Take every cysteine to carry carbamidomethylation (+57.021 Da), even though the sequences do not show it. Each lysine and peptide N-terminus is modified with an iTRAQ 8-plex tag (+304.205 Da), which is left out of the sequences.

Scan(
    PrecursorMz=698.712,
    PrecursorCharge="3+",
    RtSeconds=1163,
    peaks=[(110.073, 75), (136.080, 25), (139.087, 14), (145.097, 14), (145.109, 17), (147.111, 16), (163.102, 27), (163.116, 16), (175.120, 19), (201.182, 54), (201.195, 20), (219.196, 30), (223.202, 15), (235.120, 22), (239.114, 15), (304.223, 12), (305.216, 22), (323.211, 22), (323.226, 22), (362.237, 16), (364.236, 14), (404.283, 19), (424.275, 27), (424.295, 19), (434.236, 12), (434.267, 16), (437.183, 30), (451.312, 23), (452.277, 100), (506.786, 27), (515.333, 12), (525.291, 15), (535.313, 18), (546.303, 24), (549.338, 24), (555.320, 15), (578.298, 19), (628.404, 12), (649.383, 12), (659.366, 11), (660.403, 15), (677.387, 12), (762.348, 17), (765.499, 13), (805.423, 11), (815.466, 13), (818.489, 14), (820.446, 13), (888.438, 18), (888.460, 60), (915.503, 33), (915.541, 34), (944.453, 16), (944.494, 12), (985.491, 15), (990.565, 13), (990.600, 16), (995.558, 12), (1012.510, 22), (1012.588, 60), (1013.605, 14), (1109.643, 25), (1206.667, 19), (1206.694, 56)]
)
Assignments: 110.073 immonium H; 175.120 y1; 305.216 tag ion; 424.295 a1; 437.183 PHSD internal; 452.277 b1; 506.786 y10²⁺; 549.338 b2; 555.320 y11²⁺; 660.403 y6; 818.489 y8; 888.460 b5; 915.541 y9; 985.491 b6; 995.558 y10-NH3; 1012.588 y10; 1109.643 y11; 1206.694 y12
Shortlist:
* FPHSDPPPPGTLSLTAR	0.99
Calculated monoisotopic mass: 2093.1212 Da
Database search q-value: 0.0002
Source protein: Glycosyltransferase (DS421_19g635310, A0A6B9V2A3)
Protein's organism: Arachis hypogaea
Measured neutral mass: 2093.114 Da
Order taken from the database: H3-D5, G10-T11, L12-A16

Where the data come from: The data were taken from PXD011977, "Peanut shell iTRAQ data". Organism(s): Arachis hypogaea. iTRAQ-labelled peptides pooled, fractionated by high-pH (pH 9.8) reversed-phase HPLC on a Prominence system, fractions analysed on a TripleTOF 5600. The protein sample was treated with trypsin for digestion. Acquisition instrument: TripleTOF 5600.